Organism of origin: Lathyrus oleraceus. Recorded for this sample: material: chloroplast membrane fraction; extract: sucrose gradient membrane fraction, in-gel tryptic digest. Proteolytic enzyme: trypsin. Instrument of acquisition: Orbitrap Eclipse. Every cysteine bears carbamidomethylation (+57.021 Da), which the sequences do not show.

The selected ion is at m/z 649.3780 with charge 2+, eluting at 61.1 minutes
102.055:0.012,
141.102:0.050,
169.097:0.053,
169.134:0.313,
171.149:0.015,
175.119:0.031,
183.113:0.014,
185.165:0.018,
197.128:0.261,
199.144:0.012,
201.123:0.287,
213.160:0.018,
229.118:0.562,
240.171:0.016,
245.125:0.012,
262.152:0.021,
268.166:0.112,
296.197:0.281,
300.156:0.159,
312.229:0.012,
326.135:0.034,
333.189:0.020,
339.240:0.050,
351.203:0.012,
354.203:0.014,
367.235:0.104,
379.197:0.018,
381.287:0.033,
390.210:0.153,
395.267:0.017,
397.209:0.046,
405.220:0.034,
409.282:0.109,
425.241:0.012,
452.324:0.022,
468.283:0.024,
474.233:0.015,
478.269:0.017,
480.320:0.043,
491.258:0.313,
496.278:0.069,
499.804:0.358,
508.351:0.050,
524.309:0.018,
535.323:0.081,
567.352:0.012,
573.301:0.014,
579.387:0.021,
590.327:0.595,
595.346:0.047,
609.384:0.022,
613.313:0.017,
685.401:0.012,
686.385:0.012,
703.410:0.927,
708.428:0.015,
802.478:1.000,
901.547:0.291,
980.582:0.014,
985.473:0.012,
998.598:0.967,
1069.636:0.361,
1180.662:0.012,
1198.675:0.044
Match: VEAPVVIVTGASR
Assignment confidence: 99%
Runners-up: none
Mods: none; Molecular formula: C57H100N16O18; Calculated monoisotopic mass: 1296.7402 Da; Matched intensity: 95%; Cleavages seen: 12 of 12; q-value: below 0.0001; From protein: 3-oxoacyl-[acyl-carrier-protein] reductase (KIW84_052854, A0A9D5AFT2); Species: Pisum sativum; Observed mass: 1296.741 Da; Stretches of unproven order: none
Assigned peaks:
102.055:0.012 [immonium E],
141.102:0.050 [AP-CO internal],
169.097:0.053 [AP internal],
169.134:0.313 [PV-CO internal],
171.149:0.015 [VV-CO internal],
175.119:0.031 [y1],
183.113:0.014 [unknown],
185.165:0.018 [VI-CO internal],
197.128:0.261 [PV internal],
199.144:0.012 [VV internal],
201.123:0.287 [a2],
213.160:0.018 [VI internal],
229.118:0.562 [b2],
240.171:0.016 [unknown],
245.125:0.012 [y2-NH3],
262.152:0.021 [y2],
268.166:0.112 [APV internal],
296.197:0.281 [PVV internal],
300.156:0.159 [b3],
312.229:0.012 [VVI internal],
326.135:0.034 [unknown],
333.189:0.020 [y3],
339.240:0.050 [unknown],
351.203:0.012 [unknown],
354.203:0.014 [unknown],
367.235:0.104 [APVV internal],
379.197:0.018 [b4-H2O],
381.287:0.033 [unknown],
390.210:0.153 [y4],
395.267:0.017 [unknown],
397.209:0.046 [b4],
405.220:0.034 [unknown],
409.282:0.109 [PVVI internal],
425.241:0.012 [unknown],
452.324:0.022 [unknown],
468.283:0.024 [a5],
474.233:0.015 [y5-NH3],
478.269:0.017 [b5-H2O],
480.320:0.043 [unknown],
491.258:0.313 [y5],
496.278:0.069 [b5],
499.804:0.358 [y10 2+],
508.351:0.050 [PVVIV internal],
524.309:0.018 [unknown],
535.323:0.081 [y11 2+],
567.352:0.012 [a6],
573.301:0.014 [y6-NH3],
579.387:0.021 [unknown],
590.327:0.595 [y6],
595.346:0.047 [b6],
609.384:0.022 [unknown],
613.313:0.017 [unknown],
685.401:0.012 [y7-H2O],
686.385:0.012 [y7-NH3],
703.410:0.927 [y7],
708.428:0.015 [b7],
802.478:1.000 [y8],
901.547:0.291 [y9],
980.582:0.014 [y10-H2O],
985.473:0.012 [unknown],
998.598:0.967 [y10],
1069.636:0.361 [y11],
1180.662:0.012 [y12-H2O],
1198.675:0.044 [y12]